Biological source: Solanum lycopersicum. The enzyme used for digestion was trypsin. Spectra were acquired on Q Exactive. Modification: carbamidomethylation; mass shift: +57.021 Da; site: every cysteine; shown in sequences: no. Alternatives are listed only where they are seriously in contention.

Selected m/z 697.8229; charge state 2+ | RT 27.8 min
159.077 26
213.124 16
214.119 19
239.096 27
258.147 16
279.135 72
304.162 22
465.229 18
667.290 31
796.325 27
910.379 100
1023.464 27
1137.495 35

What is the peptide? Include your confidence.
SAVNINESDGSSSK - very strong

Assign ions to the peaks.
159.077 b2
214.119 internal VN
258.147 b3
465.229 y5
667.290 y7
796.325 y8
910.379 y9
1023.464 y10
1137.495 y11

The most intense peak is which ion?
The annotation at m/z 910.379 is y9, which stands for the last 9 residues (NESDGSSSK), charge 1+.